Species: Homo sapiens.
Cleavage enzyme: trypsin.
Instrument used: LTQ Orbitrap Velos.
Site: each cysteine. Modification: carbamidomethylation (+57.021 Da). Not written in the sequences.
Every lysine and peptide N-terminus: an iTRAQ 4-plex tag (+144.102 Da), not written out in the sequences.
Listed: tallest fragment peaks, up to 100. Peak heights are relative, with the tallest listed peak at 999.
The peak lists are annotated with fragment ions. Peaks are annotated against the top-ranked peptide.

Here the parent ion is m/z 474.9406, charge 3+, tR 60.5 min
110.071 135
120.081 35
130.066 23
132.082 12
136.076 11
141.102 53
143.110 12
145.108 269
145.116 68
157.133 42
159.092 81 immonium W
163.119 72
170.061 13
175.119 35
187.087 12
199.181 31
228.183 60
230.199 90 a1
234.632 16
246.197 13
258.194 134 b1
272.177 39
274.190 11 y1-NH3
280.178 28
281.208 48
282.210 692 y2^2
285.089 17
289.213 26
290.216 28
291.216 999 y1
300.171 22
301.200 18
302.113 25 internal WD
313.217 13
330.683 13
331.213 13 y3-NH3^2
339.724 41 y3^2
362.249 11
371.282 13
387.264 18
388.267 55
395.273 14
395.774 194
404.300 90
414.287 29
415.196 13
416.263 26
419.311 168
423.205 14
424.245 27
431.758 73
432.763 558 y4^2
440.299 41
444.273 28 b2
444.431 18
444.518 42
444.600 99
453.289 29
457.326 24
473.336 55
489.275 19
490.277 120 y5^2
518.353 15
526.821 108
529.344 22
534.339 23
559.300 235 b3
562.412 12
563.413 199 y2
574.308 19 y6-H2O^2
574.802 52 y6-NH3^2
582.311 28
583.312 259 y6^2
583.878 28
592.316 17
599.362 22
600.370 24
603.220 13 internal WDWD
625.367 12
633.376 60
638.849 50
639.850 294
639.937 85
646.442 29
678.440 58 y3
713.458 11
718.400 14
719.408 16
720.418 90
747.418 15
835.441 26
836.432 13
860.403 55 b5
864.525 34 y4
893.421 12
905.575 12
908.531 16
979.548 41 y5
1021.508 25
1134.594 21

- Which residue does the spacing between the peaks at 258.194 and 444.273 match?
  Between the peaks lies a gap of 186.079, matching tryptophan (W), for which the residue mass is 186.079.

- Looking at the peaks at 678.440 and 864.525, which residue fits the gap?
  The separation is 186.085, consistent with tryptophan (W) at residue mass 186.079.

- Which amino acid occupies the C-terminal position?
  Lysine, K.

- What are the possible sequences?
  LWDWDKK
Confidence: near certain
Not ruled out: -